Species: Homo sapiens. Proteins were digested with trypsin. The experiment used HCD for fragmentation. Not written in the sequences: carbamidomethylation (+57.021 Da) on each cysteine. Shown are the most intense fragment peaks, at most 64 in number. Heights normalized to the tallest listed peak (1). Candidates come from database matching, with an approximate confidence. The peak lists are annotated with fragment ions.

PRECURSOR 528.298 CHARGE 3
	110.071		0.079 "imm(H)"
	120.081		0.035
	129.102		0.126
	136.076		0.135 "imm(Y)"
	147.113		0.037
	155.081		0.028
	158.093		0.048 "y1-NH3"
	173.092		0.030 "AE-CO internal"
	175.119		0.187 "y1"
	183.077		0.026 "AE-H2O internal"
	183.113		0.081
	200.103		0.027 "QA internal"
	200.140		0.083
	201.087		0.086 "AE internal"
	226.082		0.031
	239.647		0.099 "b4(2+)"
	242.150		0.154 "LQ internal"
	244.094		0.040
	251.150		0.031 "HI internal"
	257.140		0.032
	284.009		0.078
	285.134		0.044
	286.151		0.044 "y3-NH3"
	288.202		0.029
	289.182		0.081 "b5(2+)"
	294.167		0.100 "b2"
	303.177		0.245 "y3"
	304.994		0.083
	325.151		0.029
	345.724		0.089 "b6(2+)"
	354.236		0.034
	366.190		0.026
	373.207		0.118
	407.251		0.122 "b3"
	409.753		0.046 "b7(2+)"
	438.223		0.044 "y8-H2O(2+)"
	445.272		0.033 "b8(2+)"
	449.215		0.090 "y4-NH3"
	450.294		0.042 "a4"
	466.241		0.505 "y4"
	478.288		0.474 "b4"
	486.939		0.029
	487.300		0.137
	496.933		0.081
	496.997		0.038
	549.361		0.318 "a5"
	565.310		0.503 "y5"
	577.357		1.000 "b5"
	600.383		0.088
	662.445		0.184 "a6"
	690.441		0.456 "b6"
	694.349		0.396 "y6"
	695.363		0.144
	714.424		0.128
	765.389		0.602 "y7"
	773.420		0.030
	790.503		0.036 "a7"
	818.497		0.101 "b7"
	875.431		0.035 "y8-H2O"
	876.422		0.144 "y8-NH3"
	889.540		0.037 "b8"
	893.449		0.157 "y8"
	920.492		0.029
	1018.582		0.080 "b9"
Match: RHIAVLQAEVYGAR (0.99)
Mods: none; Formula: C70H115N23O19; Calculated mass: 1581.8740 Da; Intensity explained: 81%; Protein's organism: Homo sapiens